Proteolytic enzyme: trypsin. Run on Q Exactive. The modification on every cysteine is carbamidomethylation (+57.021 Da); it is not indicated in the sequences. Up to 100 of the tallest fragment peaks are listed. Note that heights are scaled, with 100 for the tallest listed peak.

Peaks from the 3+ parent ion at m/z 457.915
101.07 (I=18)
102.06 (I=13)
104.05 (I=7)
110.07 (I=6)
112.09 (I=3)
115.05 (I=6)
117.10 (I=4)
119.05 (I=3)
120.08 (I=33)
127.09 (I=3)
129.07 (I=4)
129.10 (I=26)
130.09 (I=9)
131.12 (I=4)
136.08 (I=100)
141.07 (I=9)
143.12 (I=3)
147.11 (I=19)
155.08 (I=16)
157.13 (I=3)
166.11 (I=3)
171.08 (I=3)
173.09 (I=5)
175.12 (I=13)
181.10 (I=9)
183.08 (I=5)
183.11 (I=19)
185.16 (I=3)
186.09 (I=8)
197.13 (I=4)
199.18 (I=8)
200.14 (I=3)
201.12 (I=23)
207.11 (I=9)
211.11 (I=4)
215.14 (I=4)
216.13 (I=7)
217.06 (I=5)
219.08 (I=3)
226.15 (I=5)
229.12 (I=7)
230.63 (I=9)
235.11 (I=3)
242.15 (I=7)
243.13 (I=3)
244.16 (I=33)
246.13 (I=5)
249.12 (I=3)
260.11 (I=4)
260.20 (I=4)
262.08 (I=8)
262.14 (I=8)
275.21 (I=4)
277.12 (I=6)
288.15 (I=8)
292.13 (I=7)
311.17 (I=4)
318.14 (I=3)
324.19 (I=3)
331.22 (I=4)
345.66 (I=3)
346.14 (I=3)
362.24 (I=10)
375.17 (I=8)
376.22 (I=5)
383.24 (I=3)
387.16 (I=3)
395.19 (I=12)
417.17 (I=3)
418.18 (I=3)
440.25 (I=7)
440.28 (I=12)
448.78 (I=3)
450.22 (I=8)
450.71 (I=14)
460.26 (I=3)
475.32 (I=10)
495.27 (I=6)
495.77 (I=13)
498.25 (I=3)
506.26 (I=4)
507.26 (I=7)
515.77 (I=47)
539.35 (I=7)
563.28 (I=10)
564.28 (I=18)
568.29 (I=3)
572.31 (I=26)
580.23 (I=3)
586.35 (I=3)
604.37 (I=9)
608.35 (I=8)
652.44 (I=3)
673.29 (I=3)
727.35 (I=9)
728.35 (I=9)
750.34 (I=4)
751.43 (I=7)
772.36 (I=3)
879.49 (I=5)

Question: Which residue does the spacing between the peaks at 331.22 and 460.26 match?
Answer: Gap 129.04: glutamate (E), residue mass 129.04.

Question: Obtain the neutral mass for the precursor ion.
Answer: Taking the proton mass 1.00728 off the m/z and then multiplying by 3 gives 1370.723 Da.

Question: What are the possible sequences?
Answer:
1) EVILQVDDERR, 0.99

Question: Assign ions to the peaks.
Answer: y_8++ at 515.77, y_9++ at 572.31, a_2 at 201.12, Q immonium at 101.07, y_7-NH3++ at 450.71, a_1 at 102.06, y_1 at 175.12, y_6++ at 395.19, y_3++ at 230.63, y_4++ at 288.15, y_7-H2O++ at 450.22, b_2 at 229.12, b_2-H2O at 211.11, y_2 at 331.22, R-NH3 immonium at 112.09, y_6-NH3 at 772.36, y_5++ at 345.66, y_5-NH3 at 673.29, y_3 at 460.26, y_2++ at 166.11, b_3-H2O at 324.19
Probably mixed in: EAYQGAFEISKK, 3+, precursor 457.57. Ions: y_1 at 147.11, y_2 at 275.21, y_3 at 362.24, y_4 at 475.32, y_5 at 604.37, y_6 at 751.43, y_8 at 879.49